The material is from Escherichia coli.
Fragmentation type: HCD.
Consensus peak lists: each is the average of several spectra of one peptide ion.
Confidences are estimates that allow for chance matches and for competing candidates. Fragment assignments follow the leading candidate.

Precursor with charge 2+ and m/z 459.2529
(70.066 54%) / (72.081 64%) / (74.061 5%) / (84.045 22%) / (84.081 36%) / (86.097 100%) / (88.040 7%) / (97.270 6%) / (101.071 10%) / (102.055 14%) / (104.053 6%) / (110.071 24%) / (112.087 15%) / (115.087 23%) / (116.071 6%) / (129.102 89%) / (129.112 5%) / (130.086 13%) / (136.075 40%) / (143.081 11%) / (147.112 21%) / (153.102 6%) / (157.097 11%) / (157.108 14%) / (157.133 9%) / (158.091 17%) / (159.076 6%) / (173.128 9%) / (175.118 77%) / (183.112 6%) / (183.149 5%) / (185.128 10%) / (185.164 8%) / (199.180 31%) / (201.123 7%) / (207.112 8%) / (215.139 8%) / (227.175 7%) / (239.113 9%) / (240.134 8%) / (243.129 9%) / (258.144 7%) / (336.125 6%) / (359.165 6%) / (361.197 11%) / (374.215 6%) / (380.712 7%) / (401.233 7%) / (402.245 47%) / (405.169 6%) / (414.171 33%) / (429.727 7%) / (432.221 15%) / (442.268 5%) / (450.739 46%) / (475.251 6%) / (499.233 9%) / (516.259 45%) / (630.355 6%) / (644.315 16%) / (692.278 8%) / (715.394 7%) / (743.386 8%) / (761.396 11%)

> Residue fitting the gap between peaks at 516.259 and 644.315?
The two peaks differ by 128.056; this matches glutamine (Q), residue mass 128.059.

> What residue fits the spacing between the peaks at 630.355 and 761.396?
The distance between the peaks is 131.041, which fits the residue mass of methionine (M), 131.040.

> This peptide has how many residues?
It contains 7 residues.

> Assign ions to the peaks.
175.118  y1 +R
402.245  y3 +QV
630.355  y5 +LD
761.396  y6 +M
401.233  b3 +RML
516.259  b4 +D
644.315  b5 +Q
743.386  b6 +V
157.108  y1-H2O
158.091  y1-NH3
499.233  b4-NH3
129.112  a1
715.394  a6
450.739  precursor-NH3++
72.081  imm. V
84.045  imm. Q-NH3
86.097  imm. L/I
88.040  imm. D
101.071  imm. Q
104.053  imm. M
112.087  imm. R-NH3

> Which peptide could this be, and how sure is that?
{"RMLDQVR": "99%"}

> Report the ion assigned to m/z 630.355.
The ion y5 gives the peak at m/z 630.355; it corresponds to the last 5 residues (LDQVR), charge 1+.

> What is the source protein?
Glutathione import ATP-binding protein GsiA (gsiA, P75796), residues 148 to 154.

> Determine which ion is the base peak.
mz=86.097; ion=imm. L/I; description=the immonium ion of leucine or isoleucine